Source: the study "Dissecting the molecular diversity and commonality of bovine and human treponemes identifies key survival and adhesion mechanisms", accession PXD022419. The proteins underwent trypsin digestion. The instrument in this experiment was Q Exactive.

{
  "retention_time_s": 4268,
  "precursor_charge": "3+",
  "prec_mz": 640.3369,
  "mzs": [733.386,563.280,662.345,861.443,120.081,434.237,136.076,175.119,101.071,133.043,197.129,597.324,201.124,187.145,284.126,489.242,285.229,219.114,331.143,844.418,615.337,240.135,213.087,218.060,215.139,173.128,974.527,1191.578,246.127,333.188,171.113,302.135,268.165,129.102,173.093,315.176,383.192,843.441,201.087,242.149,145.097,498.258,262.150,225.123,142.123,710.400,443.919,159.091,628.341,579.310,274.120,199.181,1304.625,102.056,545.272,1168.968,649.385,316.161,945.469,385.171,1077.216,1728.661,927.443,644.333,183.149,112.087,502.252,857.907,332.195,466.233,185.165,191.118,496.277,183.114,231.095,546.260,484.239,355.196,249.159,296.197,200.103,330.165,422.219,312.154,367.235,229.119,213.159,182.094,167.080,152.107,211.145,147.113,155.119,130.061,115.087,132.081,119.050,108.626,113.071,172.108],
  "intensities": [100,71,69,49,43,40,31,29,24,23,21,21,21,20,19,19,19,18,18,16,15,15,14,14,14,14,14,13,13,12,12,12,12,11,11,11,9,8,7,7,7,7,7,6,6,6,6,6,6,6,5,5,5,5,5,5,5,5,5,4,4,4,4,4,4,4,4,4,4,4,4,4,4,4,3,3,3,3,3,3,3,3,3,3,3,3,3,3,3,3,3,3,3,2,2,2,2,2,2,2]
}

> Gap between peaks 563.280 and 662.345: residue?
The interval measures 99.065 and matches valine (V), residue mass 99.068.

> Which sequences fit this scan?
* LTAETVLGC[Carbamidomethyl]LQAVETASR - 99%

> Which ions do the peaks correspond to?
175.12 (y1+); 262.15 (y2+); 333.19 (y3+); 434.24 (y4+); 563.28 (y5+); 662.35 (y6+); 733.39 (y7+); 861.44 (y8+); 974.53 (y9+); 1191.58 (y11+); 215.14 (b2+); 615.34 (b6+); 945.47 (b9+); 315.18 (y3-H2O+); 316.16 (y3-NH3+); 545.27 (y5-H2O+); 644.33 (y6-H2O+); 843.44 (y8-H2O+); 844.42 (y8-NH3+); 422.22 (y8-H2O++); 197.13 (b2-H2O+); 268.17 (b3-H2O+); 498.26 (b5-H2O+); 597.32 (b6-H2O+); 187.15 (a2+); 145.10 (TA-CO internal); 171.11 (LG internal); 172.11 (QA-CO internal); 173.09 (TA internal); 173.13 (TV-CO internal); 183.11 (TV-H2O internal); 185.17 (VL-CO internal); 200.10 (QA internal); 201.09 (AE internal); 201.12 (TV internal); 213.09 (ET-H2O internal); 213.16 (VL internal); 218.06 (GC[Carbamidomethyl] internal); 229.12 (VE internal); 231.10 (ET internal); 242.15 (LQ internal); 246.13 (C[Carbamidomethyl]L-CO internal); 274.12 (C[Carbamidomethyl]L internal); 284.13 (TAE-H2O internal); 302.14 (TAE internal); 312.15 (ETV-H2O internal); 330.17 (ETV internal); 331.14 (LGC[Carbamidomethyl] internal); 101.07 (immonium Q); 102.06 (immonium E); 112.09 (immonium R-NH3); 133.04 (immonium C(cam))